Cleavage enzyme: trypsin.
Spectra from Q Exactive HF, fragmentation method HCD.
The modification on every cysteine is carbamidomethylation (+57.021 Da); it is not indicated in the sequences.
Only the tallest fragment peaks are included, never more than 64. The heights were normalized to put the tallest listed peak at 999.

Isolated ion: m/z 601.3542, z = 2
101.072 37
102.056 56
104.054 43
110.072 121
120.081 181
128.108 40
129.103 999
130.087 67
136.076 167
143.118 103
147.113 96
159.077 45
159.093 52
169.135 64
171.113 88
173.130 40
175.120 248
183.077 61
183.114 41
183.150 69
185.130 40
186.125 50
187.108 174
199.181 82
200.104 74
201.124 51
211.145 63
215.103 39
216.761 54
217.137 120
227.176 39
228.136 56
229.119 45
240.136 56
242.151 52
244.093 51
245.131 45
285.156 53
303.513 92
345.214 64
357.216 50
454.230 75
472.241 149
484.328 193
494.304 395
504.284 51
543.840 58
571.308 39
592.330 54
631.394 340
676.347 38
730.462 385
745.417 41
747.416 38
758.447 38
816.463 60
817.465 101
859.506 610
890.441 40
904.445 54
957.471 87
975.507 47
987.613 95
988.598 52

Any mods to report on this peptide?
None to report.

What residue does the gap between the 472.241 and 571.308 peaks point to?
Gap of 99.067 observed, consistent with residue mass 99.068 for valine (V).

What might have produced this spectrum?
DVKEVFPIVR
How sure: high, 99%

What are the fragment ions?
175.120 (y1), 484.328 (y4), 631.394 (y5), 730.462 (y6), 859.506 (y7), 494.304 (y8²⁺), 543.840 (y9²⁺), 215.103 (b2), 472.241 (b4), 571.308 (b5), 454.230 (b4-H2O), 187.108 (a2), 183.150 (int PI-CO), 201.124 (int EV-CO), 211.145 (int PI), 229.119 (int EV), 245.131 (int FP), 357.216 (int VKE), 504.284 (int KEVF), 102.056 (immonium E), 120.081 (immonium F)

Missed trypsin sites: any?
The count is 1, after K3.

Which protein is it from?
Polyamine aminopropyltransferase (speE, A0ABT6TPU5, Cohnella hashimotonis), residues 205 to 214.

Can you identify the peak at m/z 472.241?
m/z 472.241, ion b4, the first 4 residues (DVKE), charge 1+.

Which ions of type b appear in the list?
b2, b4 and b5.